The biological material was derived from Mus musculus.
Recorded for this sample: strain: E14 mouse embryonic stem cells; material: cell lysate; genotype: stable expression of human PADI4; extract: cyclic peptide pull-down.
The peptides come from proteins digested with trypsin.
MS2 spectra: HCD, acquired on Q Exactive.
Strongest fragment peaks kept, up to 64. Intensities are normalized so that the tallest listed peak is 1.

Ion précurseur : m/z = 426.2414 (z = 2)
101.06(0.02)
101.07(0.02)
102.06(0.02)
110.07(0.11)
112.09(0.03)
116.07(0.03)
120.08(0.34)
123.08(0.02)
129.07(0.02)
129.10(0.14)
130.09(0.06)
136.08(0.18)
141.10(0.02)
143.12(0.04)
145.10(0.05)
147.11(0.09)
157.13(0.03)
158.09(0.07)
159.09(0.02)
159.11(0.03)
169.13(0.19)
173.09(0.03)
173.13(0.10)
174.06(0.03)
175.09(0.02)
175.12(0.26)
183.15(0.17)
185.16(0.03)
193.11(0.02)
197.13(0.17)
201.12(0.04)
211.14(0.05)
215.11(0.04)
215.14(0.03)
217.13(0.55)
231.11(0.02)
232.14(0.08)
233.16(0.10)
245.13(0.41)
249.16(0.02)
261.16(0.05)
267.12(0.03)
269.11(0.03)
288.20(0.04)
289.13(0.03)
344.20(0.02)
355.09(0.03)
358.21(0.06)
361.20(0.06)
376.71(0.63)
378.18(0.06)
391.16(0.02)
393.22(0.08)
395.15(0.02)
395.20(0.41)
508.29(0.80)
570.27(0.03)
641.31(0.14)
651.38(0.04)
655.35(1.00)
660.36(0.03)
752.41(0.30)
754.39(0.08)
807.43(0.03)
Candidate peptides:
#1 VPFIYGR - 0.99
Monoisotopic mass: 850.4701 Da | Matched intensity: 75% | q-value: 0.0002 | Source protein: Very-long-chain enoyl-CoA reductase (Tecr, Q9CY27) | Position in protein: 109-115 | Protein's organism: Mus musculus | Order taken from the database: none
Fragment annotation:
ion	m/z
y5+	655.35
y4+	508.29
y6++	376.71
internal-PF-CO	217.13
internal-PF	245.13
y3+	395.20
imm F	120.08
y6+	752.41
y1+	175.12
a2+	169.13
imm Y	136.08
b2+	197.13
internal-FI-CO	233.16
y2+	232.14
y1-NH3+	158.09
internal-PFI	358.21
y3-NH3+	378.18
internal-FI	261.16
y2-NH3+	215.11
imm R-NH3	112.09
b3+	344.20